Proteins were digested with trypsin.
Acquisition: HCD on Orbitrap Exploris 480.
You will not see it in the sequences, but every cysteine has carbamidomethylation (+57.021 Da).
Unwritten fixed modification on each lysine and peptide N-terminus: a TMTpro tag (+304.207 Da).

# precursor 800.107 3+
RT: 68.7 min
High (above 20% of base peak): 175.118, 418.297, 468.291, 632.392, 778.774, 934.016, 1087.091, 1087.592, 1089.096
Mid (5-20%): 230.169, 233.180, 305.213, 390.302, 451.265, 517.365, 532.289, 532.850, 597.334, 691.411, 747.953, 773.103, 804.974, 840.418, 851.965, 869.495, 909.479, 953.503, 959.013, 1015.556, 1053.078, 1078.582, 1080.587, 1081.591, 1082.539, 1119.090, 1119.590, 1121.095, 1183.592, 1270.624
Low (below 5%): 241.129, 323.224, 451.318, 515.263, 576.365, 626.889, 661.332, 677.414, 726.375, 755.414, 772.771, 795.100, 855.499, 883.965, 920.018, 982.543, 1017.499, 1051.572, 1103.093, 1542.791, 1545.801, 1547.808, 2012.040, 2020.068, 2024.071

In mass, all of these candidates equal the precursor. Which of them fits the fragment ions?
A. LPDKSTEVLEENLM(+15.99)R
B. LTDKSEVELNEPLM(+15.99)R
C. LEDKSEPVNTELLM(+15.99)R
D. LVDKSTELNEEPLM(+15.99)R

D = LVDKSTELNEEPLM(+15.99)R.

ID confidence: 0.99
Assignments:
175.118: y1
305.213: tag ion
390.302: a1
418.297: b1
468.291: y4-CH4SO
515.263: y4-NH3
517.365: b2
532.289: y4
532.850: b4^2
576.365: b5^2
597.334: y5-CH4SO
626.889: b6^2
632.392: b3
661.332: y5
691.411: b7^2
726.375: y6-CH4SO
747.953: b8^2
778.774: prec-CH4SO^3
804.974: b9^2
840.418: y7-CH4SO
851.965: y12-CH4SO^2
869.495: b10^2
883.965: y12^2
934.016: b11^2
953.503: y8-CH4SO
982.543: b12^2
1017.499: y8
1082.539: y9-CH4SO
1183.592: y10-CH4SO
1270.624: y11-CH4SO